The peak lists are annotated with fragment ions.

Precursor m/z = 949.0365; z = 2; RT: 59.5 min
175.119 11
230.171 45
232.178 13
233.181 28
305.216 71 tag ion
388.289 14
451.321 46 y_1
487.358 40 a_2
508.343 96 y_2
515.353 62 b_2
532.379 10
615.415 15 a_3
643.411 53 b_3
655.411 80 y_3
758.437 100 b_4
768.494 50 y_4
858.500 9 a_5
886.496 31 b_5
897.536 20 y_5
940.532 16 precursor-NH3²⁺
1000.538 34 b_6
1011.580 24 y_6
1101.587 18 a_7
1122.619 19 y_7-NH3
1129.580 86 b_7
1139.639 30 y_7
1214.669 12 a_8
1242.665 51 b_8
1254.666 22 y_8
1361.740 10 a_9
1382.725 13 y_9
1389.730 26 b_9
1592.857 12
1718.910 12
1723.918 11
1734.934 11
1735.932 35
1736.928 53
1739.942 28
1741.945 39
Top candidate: [+304.2071]-PLQDQNELFGK[+304.2071], 99%
Formula: C73[13C]14H139N17[15N]4O25
Calculated mass: 1896.0602 Da
Intensity explained: 76%
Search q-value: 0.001

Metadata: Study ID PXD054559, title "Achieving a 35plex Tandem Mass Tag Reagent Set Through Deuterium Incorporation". The origin of the sample is Homo sapiens. Sample details: material: cells. Protease for the digest: trypsin. Fragmentation technique: HCD.